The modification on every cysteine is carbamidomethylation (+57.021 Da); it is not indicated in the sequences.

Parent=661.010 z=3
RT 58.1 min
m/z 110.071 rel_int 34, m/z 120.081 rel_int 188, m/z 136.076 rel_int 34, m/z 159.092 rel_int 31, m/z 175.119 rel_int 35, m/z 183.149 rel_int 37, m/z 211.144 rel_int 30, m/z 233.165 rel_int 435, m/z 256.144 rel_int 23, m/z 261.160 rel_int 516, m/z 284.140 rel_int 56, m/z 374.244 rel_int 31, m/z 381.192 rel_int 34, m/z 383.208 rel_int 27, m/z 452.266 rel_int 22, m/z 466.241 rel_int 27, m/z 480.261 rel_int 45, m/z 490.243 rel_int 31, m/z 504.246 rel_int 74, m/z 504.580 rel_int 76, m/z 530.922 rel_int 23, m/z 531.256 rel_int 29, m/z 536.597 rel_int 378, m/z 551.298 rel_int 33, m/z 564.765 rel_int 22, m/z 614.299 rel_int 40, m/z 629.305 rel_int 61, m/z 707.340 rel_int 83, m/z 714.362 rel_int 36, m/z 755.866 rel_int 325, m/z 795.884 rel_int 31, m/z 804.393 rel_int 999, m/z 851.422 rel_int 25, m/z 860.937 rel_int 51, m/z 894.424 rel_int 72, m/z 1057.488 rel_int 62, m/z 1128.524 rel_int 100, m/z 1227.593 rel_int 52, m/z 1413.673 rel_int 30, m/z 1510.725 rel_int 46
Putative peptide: FLIPPWVAYHQYYQR - 99%
PTMs: none
Formula: C99H133N23O21
Protein's organism: Homo sapiens
Residues whose order the peaks leave open: F1-L2, H10-Q11, Y13-Q14
Identified fragments:
175.12: y1
466.24: y3
629.31: y4
894.42: y6
1057.49: y7
1128.52: y8
564.77: y8^2
1227.59: y9
614.30: y9^2
1413.67: y10
707.34: y10^2
1510.73: y11
755.87: y11^2
804.39: y12^2
536.60: y12^3
860.94: y13^2
261.16: b2
374.24: b3
795.88: y12-NH3^2
233.17: a2
183.15: internal-IP-CO
211.14: internal-IP
256.14: internal-PW-CO
284.14: internal-PW
381.19: internal-PPW
383.21: internal-PWV
480.26: internal-PPWV
551.30: internal-PPWVA
714.36: internal-PPWVAY
110.07: Imm-H
120.08: Imm-F
136.08: Imm-Y
159.09: Imm-W

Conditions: Sample source (organism): Homo sapiens. Experimental condition: clinical group: histologically normal; time: fetal; material: testis; extract: SDS-PAGE gel protein fractionation; method: gel fractionation, LTQ Orbitrap Velos; fraction: 13. Digested with trypsin. These are HCD spectra.